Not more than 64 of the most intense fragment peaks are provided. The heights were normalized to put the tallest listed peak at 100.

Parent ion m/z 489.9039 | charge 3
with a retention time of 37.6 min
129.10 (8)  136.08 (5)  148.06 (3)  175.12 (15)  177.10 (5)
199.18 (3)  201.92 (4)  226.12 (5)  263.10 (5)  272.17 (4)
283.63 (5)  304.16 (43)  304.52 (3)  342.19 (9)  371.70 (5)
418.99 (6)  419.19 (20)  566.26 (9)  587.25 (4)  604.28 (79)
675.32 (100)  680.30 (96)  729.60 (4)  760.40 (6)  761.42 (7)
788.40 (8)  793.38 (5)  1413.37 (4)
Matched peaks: 175.12 y1 +R, 304.16 y2 +E, 419.19 y3 +D, 566.26 y4 +F, 283.63 y4 2+, 680.30 y6 +GG, 793.38 y7 +I, 342.19 b3 +RNA, 604.28 b5 +FD, 675.32 b6 +A, 788.40 b7 +I, 587.25 b5-NH3, 760.40 a7, 263.10 int(FD)
Suggested sequence: RNAFDAIGGFDER
Assignment confidence: secure
Modifications: none
Monoisotopic mass: 1466.6902 Da
Precursor mass error: -0.3 ppm
Explained intensity: 86%
Observed mass: 1466.690 Da
Order not fixed by the main ion series: R1-A3, F4-D5

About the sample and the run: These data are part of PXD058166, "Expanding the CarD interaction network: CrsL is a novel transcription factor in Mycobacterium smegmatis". Sample: Mycolicibacterium smegmatis. Experimental condition: material: cells; genotype: wild type (untagged); time: stationary phase (24 h); medium: Middlebrook 7H9 with 0.2% glycerol and 0.05% Tween 80; extract: anti-FLAG immunoprecipitation eluate. Peptides were generated by digestion with trypsin. Fragment spectra were generated by HCD and measured on Orbitrap Fusion Lumos.